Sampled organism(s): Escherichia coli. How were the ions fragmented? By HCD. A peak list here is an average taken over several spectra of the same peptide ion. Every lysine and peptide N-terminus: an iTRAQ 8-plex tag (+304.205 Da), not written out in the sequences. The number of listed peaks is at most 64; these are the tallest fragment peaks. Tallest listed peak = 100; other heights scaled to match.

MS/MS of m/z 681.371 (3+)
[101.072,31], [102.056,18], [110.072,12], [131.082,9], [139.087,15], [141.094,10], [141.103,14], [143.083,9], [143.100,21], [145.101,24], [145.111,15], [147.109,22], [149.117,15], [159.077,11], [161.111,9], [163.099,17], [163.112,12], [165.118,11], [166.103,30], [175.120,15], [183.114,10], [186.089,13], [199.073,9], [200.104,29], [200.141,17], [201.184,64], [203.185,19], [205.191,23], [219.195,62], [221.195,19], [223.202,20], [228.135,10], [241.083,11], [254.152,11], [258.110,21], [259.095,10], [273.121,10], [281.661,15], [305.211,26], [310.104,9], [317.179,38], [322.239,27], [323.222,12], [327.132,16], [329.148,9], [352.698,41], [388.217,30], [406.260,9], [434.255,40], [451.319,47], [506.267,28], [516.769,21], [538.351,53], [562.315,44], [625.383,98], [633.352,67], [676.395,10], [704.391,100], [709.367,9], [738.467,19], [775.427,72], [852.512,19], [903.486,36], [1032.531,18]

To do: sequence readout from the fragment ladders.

Neutral mass 2041.091 Da (precursor m/z 681.371, 3+).

Series: y; read from: C-terminus; start: water plus a proton (19.018):
y1 451.319: +432.301 = K(+304.21)
y2 538.351: +87.032 = S
y3 625.383: +87.032 = S
y4 738.467: +113.084 = L/I
y5 852.512: +114.045 = N
Last y ion to whole peptide (MH+): 1189.59 = an unassigned stretch

Take a proton (1.007) as the start and read the b series from the N-terminus:
b1 434.255: +433.248 = E with the terminal +304.21
b2 562.315: +128.060 = Q
b3 633.352: +71.037 = A
b4 704.391: +71.039 = A
b5 775.427: +71.036 = A
b6 903.486: +128.059 = Q
b7 1032.531: +129.045 = E

Between the cleavages of b 1032.531 and y 852.512, by the precursor mass: 158.06 = tentatively A + S, or G + T, order unknown

Putting the steps together: EQAAAQE[158.06 Da]NLSSK. This is not a full sequence. Leu and Ile weigh the same, so both are written L.

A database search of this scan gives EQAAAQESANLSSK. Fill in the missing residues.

SA accounts for the 158.06 gap (calc. 158.069).
The whole peptide comes to 2041.090 Da, against 2041.091 measured.

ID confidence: confident, 99%
Fragment matches:
ion	m/z
imm. Q	101.072
imm. E	102.056
internal SAN	273.121
tag ion	305.211
internal AQE	329.148
a1	406.260
b1	434.255
y1	451.319
y2	538.351
b2	562.315
y3	625.383
b3	633.352
a4	676.395
b4	704.391
y4	738.467
b5	775.427
y5	852.512
b6	903.486
b7	1032.531